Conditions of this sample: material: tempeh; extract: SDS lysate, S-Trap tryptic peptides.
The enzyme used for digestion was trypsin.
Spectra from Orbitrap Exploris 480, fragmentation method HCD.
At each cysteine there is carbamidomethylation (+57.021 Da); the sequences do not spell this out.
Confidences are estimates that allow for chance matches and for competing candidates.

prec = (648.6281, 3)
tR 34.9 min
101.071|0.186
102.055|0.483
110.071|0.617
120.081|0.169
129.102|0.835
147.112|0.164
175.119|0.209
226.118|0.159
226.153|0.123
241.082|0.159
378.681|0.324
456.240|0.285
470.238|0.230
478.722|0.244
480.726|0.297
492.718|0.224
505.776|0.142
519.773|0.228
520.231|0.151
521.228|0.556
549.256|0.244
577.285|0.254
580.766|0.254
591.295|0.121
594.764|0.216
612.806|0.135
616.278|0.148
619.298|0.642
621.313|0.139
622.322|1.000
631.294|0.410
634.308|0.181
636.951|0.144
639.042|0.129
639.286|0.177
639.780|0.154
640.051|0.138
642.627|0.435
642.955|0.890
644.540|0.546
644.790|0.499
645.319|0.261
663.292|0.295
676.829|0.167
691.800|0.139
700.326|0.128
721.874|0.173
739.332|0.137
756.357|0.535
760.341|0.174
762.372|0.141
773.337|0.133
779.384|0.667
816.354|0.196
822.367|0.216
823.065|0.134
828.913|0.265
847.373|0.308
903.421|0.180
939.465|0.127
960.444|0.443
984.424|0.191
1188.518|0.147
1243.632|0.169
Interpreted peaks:
| m/z | ion |
|---|---|
| 175.119 | y1 |
| 619.298 | y5 |
| 756.357 | y6 |
| 378.681 | y6²⁺ |
| 903.421 | y7 |
| 960.444 | y8 |
| 480.726 | y8²⁺ |
| 549.256 | y9²⁺ |
| 760.341 | b6 |
| 847.373 | b7 |
| 984.424 | b8 |
| 492.718 | b8²⁺ |
| 521.228 | b9²⁺ |
| 1188.518 | b10 |
| 594.764 | b10²⁺ |
| 663.292 | b11²⁺ |
| 691.800 | b12²⁺ |
| 739.332 | y6-NH3 |
| 120.081 | b2-NH3²⁺ |
| 642.627 | precursor-H2O³⁺ |
| 642.955 | precursor-NH3³⁺ |
| 101.071 | Q immonium |
| 102.055 | E immonium |
| 110.071 | H immonium |
Candidate peptides: {"RVCESQSHGFHGLCNR": 0.99}
Modified residues: only the fixed ones | Molecular formula: C78H122N30O25S2 | Calculated monoisotopic mass: 1942.8639 Da | Backbone bonds with an ion: 8 of 15 | Peptide ends: one end was not made by the enzyme